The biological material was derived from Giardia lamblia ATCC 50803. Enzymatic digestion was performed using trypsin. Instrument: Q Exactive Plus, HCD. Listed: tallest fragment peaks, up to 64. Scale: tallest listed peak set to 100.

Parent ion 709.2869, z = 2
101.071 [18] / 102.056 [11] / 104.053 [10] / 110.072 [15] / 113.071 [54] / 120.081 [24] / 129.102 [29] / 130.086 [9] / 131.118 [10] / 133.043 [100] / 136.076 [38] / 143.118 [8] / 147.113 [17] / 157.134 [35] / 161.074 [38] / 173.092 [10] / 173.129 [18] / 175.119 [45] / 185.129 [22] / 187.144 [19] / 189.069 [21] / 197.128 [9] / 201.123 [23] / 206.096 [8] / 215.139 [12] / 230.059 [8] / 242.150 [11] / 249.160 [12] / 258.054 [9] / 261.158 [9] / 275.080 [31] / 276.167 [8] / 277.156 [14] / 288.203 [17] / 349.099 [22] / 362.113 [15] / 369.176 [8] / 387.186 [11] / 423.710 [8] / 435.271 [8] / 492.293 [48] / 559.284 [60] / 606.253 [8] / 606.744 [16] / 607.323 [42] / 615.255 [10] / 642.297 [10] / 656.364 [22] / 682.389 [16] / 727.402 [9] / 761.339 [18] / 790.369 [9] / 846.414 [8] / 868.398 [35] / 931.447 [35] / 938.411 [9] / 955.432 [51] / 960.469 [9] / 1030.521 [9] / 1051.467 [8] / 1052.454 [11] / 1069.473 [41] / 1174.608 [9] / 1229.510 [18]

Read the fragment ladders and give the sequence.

The precursor ion at m/z 709.2869 carries charge 2+, so its neutral mass is 1416.559 Da.

The y ions, taken from the C-terminus, build up from water plus a proton (19.018):
y1 175.119: +156.101 = R
y2 288.203: +113.084 = L/I
y3 435.271: +147.068 = F
y4 492.293: +57.022 = G
y5 607.323: +115.030 = tentatively D
y7 868.398: +261.075 = tentatively C(+57.02) + T, or M(+15.99) + N, order unknown
y8 955.432: +87.034 = S
y9 1069.473: +114.041 = N
y10 1229.510: +160.037 = C(+57.02)
Beyond the last y ion, up to the whole peptide (MH+): 188.06 = tentatively G + M, order unknown

b series, N-terminal residue first, counted from a proton (1.007):
b2 189.069: +188.062 = tentatively G + M, or S + T, order unknown
b3 349.099: +160.030 = C(+57.02)

So far the sequence reads <188.062>C[Carbamidomethyl]NS<261.075><115.030>GFLR, with masses in place of the unread parts. Mass does not tell L from I, so L stands for either.

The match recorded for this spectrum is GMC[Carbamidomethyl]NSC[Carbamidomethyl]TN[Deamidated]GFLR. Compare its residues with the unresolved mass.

188.062 = GM (calculated 188.062)
261.075 = C[Carbamidomethyl]T (calculated 261.078)
115.030 = N[Deamidated] (calculated 115.027)
Its calculated mass is 1416.558 Da, and the precursor gives 1416.559.

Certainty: 99%
Peak annotations: 175.119 y1, 288.203 y2, 435.271 y3, 492.293 y4, 607.323 y5, 868.398 y7, 955.432 y8, 1069.473 y9, 1229.510 y10, 615.255 y10++, 189.069 b2, 349.099 b3, 938.411 y8-NH3, 1051.467 y9-H2O, 1052.454 y9-NH3, 606.253 y10-H2O++, 606.744 y10-NH3++, 161.074 a2, 362.113 int C[Carbamidomethyl]NS, 104.053 imm(M), 120.081 imm(F), 133.043 imm(C(cam))